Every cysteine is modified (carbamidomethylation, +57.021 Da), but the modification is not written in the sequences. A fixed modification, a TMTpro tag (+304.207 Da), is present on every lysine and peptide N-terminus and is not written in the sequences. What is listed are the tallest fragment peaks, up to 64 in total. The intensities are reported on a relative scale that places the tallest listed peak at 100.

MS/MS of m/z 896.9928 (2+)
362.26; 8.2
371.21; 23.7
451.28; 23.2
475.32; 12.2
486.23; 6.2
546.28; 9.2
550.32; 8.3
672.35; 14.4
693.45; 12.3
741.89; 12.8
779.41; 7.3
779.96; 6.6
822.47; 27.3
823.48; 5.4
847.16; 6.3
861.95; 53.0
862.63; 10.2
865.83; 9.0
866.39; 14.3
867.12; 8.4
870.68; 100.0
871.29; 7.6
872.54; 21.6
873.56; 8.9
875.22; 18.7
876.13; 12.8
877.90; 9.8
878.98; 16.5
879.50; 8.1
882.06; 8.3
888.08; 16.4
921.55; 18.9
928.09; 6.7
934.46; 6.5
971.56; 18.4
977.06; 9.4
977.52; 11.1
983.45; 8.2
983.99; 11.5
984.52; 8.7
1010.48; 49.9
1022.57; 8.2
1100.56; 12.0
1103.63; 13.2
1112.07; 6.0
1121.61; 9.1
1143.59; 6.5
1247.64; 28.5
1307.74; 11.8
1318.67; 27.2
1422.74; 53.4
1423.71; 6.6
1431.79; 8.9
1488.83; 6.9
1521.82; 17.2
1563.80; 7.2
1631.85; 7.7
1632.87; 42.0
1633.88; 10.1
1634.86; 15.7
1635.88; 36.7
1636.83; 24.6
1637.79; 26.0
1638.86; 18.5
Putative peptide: GLAFEVTVGEDVPR
Confidence in the match: secure, 99%
Cleavages seen: 11 of 13
From protein: Circadian input-output histidine kinase CikA (KY5_2675, A0A291Q895)
Location: 1072-1085
Organism: Streptomyces formicae
Neutral mass: 1791.971 Da
Order not fixed by the main ion series: G9-E10, P13-R14
Peak identities:
362.26; 8.2 "b1"
371.21; 23.7 "y3"
451.28; 23.2 "?"
475.32; 12.2 "b2"
486.23; 6.2 "y4"
546.28; 9.2 "b3"
550.32; 8.3 "?"
672.35; 14.4 "y6"
693.45; 12.3 "b4"
741.89; 12.8 "?"
779.41; 7.3 "?"
779.96; 6.6 "?"
822.47; 27.3 "b5"
823.48; 5.4 "b5 isotope"
847.16; 6.3 "?"
861.95; 53.0 "?"
862.63; 10.2 "?"
865.83; 9.0 "?"
866.39; 14.3 "?"
867.12; 8.4 "?"
870.68; 100.0 "?"
871.29; 7.6 "?"
872.54; 21.6 "y8"
873.56; 8.9 "y8 isotope"
875.22; 18.7 "?"
876.13; 12.8 "?"
877.90; 9.8 "?"
878.98; 16.5 "?"
879.50; 8.1 "?"
882.06; 8.3 "?"
888.08; 16.4 "precursor-H2O++"
921.55; 18.9 "b6"
928.09; 6.7 "?"
934.46; 6.5 "?"
971.56; 18.4 "y9"
977.06; 9.4 "?"
977.52; 11.1 "?"
983.45; 8.2 "?"
983.99; 11.5 "?"
984.52; 8.7 "?"
1010.48; 49.9 "?"
1022.57; 8.2 "b7"
1100.56; 12.0 "y10"
1103.63; 13.2 "b8-H2O"
1112.07; 6.0 "?"
1121.61; 9.1 "b8"
1143.59; 6.5 "?"
1247.64; 28.5 "y11"
1307.74; 11.8 "b10"
1318.67; 27.2 "y12"
1422.74; 53.4 "b11"
1423.71; 6.6 "b11 isotope"
1431.79; 8.9 "y13"
1488.83; 6.9 "?"
1521.82; 17.2 "b12"
1563.80; 7.2 "?"
1631.85; 7.7 "?"
1632.87; 42.0 "?"
1633.88; 10.1 "?"
1634.86; 15.7 "?"
1635.88; 36.7 "?"
1636.83; 24.6 "?"
1637.79; 26.0 "?"
1638.86; 18.5 "?"

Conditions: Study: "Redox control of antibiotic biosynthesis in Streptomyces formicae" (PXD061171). organism=Streptomyces formicae. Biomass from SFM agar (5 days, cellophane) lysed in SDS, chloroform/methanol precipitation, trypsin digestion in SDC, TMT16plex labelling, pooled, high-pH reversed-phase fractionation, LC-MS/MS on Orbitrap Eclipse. Experimental condition: material: whole-cell biomass; medium: SFM agar; time: 5 days growth. Protease for the digest: trypsin. Acquired on Orbitrap Eclipse with CID. Expect fragment mass errors of up to 0.5 m/z.